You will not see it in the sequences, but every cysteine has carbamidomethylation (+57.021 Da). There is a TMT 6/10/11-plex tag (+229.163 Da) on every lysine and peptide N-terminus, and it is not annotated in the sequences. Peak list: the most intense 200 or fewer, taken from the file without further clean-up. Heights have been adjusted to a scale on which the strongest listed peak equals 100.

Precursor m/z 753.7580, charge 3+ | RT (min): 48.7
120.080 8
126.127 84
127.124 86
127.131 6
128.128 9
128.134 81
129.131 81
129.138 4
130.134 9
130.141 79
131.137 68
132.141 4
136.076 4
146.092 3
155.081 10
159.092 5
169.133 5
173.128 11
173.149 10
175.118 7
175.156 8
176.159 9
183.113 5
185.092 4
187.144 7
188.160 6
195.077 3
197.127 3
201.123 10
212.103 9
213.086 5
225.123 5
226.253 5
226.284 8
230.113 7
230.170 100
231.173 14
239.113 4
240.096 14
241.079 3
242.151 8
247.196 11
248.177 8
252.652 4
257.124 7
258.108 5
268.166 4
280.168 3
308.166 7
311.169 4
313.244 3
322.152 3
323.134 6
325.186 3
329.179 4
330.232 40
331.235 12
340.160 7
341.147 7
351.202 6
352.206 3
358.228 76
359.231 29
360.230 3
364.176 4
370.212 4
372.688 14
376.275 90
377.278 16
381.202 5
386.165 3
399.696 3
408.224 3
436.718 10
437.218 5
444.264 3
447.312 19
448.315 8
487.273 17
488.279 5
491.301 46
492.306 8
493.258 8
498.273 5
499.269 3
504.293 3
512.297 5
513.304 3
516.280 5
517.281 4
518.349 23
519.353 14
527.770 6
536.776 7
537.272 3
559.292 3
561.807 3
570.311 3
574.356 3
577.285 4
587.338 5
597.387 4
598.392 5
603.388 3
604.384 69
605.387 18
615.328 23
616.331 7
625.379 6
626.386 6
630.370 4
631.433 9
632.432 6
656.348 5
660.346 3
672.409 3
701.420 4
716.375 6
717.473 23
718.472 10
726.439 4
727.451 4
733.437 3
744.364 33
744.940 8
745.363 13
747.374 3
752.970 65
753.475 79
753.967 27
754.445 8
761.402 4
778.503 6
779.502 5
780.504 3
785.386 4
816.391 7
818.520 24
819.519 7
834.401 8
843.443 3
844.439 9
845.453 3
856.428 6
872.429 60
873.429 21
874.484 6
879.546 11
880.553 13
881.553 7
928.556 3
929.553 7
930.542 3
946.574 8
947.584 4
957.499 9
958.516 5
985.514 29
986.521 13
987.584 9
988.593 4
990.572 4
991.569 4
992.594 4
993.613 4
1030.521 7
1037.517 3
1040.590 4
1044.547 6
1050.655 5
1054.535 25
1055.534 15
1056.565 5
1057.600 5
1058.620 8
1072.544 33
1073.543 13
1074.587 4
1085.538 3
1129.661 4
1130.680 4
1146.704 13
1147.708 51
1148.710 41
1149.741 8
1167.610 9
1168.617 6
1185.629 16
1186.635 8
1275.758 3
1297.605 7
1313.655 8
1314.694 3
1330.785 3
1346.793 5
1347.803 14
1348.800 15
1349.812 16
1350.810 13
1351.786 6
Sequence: EQQEQLSLQQTIIDK (very strong)
Mods: only the fixed ones
Theoretical neutral mass: 2258.2524 Da
Precursor error: -0.1 ppm
Cleavages seen: 13 of 14
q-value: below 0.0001
From protein: TRAF family member-associated NF-kappa-B activator (TANK, Q92844)
Location: 43-57
Interpreted peaks: 126.127 tag reporter, 127.124 tag reporter, 127.131 tag reporter, 128.128 tag reporter, 128.134 tag reporter, 129.131 tag reporter, 129.138 tag reporter, 130.134 tag reporter, 130.141 tag reporter, 131.137 tag reporter, 132.141 tag reporter isotope, 230.170 cleaved tag, 231.173 cleaved tag isotope, 311.169 internal QLS-H2O, 329.179 internal QLS, 376.275 y1, 377.278 y1 isotope, 386.165 internal QQE, 487.273 b2, 488.279 b2 isotope, 491.301 y2, 492.306 y2 isotope, 587.338 a3, 604.384 y3, 605.387 y3 isotope, 615.328 b3, 616.331 b3 isotope, 716.375 a4, 717.473 y4, 718.472 y4 isotope, 744.364 b4, 745.363 b4 isotope, 818.520 y5, 819.519 y5 isotope, 844.439 a5, 872.429 b5, 873.429 b5 isotope, 928.556 y6-H2O, 929.553 y6-NH3, 946.574 y6, 947.584 y6 isotope, 985.514 b6, 986.521 b6 isotope, 1044.547 a7, 1054.535 b7-H2O, 1055.534 b7-H2O isotope, 1057.600 y7-NH3, 1072.544 b7, 1073.543 b7 isotope, 1167.610 b8-H2O, 1168.617 b8-H2O isotope, 1185.629 b8, 1186.635 b8 isotope

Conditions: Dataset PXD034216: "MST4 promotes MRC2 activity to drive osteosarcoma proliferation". Sample source (organism): Homo sapiens. Experimental condition: strain: SaOS-2; material: osteosarcoma cells; tmt mix: MST4 overexpression and empty vector control, three replicates each. Protease used: trypsin. Which instrument and fragmentation? Orbitrap Fusion and HCD.